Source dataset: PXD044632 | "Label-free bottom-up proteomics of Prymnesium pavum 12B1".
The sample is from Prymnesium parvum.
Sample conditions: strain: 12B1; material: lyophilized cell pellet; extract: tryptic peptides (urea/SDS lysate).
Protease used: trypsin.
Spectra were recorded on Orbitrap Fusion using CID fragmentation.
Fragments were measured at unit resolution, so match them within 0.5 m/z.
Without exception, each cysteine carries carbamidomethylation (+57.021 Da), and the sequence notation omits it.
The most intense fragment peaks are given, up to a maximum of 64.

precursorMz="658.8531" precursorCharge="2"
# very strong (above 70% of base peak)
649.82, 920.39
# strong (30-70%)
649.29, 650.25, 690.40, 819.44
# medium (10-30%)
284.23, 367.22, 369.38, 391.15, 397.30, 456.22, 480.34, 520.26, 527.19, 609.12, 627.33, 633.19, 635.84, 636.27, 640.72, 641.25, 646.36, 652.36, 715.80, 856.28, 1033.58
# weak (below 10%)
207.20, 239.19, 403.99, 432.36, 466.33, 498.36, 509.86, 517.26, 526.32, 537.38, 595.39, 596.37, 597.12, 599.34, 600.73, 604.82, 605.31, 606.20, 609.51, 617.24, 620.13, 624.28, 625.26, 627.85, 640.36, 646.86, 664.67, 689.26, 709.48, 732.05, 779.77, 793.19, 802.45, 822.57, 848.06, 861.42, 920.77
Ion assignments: 284.23 -> b3, 369.38 -> a4, 391.15 -> y3, 397.30 -> b4, 480.34 -> b5-H2O, 498.36 -> b5, 517.26 -> y9++, 520.26 -> y4, 609.51 -> b6-H2O, 627.33 -> b6, 633.19 -> y5, 649.82 -> precursor-H2O++, 690.40 -> y6, 802.45 -> y7-NH3, 819.44 -> y7, 920.39 -> y8, 1033.58 -> y9
Possible peptides:
- LGLLTEGLESER: firm
Modified residues: none
Monoisotopic mass: 1315.6983 Da
Precursor error: -5.1 ppm
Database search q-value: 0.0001
Species: Prymnesium parvum
Neutral mass: 1315.692 Da
Stretches of unproven order: L1-L3, S10-R12